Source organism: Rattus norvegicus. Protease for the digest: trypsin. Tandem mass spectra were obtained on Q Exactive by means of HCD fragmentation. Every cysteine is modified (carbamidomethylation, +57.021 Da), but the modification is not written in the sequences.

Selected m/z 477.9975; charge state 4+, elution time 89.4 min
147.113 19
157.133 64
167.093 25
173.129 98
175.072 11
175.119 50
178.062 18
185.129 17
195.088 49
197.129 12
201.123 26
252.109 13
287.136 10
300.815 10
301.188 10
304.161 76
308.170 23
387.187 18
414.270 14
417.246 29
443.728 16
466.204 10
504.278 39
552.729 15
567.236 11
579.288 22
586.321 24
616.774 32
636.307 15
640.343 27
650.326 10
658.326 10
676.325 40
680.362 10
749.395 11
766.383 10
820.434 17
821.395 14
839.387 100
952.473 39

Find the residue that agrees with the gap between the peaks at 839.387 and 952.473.
Spacing 113.086 -> leucine or isoleucine (L/I), residue mass 113.084.

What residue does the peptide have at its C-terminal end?
Arginine, symbol R.

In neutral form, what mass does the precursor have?
1907.961 Da, the result of (m/z minus 1.00728) times 4.

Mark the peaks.
839.39 y7, 173.13 internal SL-CO, 304.16 y2, 157.13 a2, 175.12 y1, 195.09 internal GH, 676.33 y6, 504.28 y4, 952.47 y8, 417.25 y3, 201.12 internal SL, 167.09 internal GH-CO, 308.17 internal LGH, 820.43 b9, 185.13 b2, 252.11 internal GHG, 287.14 y2-NH3, 650.33 b7

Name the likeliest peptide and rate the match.
ALGHGVDLGHIYGDSLER
Match confidence: fairly high

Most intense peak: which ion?
Ion y7 is the peak at m/z 839.387: the last 7 residues (YGDSLER), charge 1+.

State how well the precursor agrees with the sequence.
The error is +6.2 ppm, given a calculated m/z of 477.9945.

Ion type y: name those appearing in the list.
y1, y2, y3, y4, y6, y7 and y8.